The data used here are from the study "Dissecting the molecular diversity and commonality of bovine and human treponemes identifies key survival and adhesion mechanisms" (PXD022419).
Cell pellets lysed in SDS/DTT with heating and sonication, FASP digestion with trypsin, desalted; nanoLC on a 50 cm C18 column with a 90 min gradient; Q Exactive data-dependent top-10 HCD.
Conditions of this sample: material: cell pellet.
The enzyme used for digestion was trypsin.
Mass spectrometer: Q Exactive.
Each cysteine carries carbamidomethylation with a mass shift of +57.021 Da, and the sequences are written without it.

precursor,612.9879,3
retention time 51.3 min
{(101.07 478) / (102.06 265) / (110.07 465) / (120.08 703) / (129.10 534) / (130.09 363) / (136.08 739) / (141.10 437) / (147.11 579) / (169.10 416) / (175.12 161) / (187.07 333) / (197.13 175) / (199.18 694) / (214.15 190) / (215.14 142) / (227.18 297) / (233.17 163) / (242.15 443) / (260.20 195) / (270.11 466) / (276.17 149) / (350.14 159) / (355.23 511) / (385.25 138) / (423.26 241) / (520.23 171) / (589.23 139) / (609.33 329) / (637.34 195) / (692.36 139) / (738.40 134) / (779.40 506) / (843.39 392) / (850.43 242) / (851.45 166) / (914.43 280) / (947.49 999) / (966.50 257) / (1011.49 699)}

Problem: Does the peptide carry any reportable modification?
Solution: Yes, report oxidation on M12.

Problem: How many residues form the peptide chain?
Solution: Number of residues: 17.

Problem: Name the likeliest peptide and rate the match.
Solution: ILQLGETAPASM[Oxidation]GEYLK [firm]

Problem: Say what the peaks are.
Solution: 147.11 -> y1; 260.20 -> y2; 423.26 -> y3; 609.33 -> y5; 843.39 -> y7; 914.43 -> y8; 1011.49 -> y9; 227.18 -> b2; 355.23 -> b3; 129.10 -> y1-H2O; 130.09 -> y1-NH3; 692.36 -> y6-CH4SO; 779.40 -> y7-CH4SO; 850.43 -> y8-CH4SO; 947.49 -> y9-CH4SO; 199.18 -> a2; 141.10 -> int(AP-CO); 169.10 -> int(AP); 187.07 -> int(GE); 214.15 -> int(LQ-CO); 242.15 -> int(LQ); 350.14 -> int(GEY); 589.23 -> int(PASM[Oxidation]GE); 101.07 -> immonium Q; 102.06 -> immonium E; 136.08 -> immonium Y
Probable second peptide in the scan: IFDLTHDIPR, charge 2, m/z 613.83; its peaks: 175.12 -> y1; 385.25 -> y3; 637.34 -> y5; 738.40 -> y6; 966.50 -> y8